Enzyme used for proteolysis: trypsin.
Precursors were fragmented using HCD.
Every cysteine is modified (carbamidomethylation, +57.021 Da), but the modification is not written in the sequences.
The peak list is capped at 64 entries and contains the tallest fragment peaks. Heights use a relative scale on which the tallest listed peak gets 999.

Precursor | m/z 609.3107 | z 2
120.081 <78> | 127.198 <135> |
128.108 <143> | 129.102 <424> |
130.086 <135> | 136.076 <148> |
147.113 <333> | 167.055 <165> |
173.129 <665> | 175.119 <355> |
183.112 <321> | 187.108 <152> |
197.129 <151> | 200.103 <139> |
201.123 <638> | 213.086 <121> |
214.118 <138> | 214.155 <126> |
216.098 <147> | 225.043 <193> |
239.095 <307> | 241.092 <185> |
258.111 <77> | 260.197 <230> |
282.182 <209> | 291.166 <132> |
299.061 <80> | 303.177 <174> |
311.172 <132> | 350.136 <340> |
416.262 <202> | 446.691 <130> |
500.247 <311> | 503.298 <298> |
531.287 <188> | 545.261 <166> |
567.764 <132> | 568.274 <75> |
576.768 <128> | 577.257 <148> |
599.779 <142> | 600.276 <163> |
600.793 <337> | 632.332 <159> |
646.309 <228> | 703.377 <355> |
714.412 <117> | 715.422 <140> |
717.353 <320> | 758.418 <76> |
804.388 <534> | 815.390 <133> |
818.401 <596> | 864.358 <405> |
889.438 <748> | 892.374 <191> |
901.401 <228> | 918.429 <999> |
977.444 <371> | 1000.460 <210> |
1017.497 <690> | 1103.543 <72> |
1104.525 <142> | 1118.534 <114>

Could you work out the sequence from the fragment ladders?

Charge 2+ and m/z 609.3107 put the neutral mass of the precursor at 1216.607 Da.

y series, reading in from the C-terminus, initial value water plus a proton (19.018):
y1 175.119: +156.101 = R
y2 303.177: +128.058 = Q
y3 416.262: +113.085 = L/I
y4 503.298: +87.036 = S
y5 632.332: +129.034 = E
y6 703.377: +71.045 = A
y7 818.401: +115.024 = D
y8 889.438: +71.037 = A
y9 1017.497: +128.059 = Q
y10 1104.525: +87.028 = S
Final y -> MH+: 113.09 = L/I

Peptide: LSQADAESIQR | calculated mass: 1216.605 Da. The masses do not tell L from I, so that choice is not read from the ladders.

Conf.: very strong, 99%
Fragment matches:
* 175.119 = y1
* 303.177 = y2
* 416.262 = y3
* 503.298 = y4
* 632.332 = y5
* 703.377 = y6
* 818.401 = y7
* 889.438 = y8
* 1017.497 = y9
* 1104.525 = y10
* 201.123 = b2
* 1000.460 = y9-NH3
* 500.247 = y9-H2O(2+)
* 183.112 = b2-H2O
* 311.172 = b3-H2O
* 568.274 = b6-H2O
* 173.129 = a2
* 600.793 = precursor-NH3(2+)
* 200.103 = internal-QA
* 216.098 = internal-SQ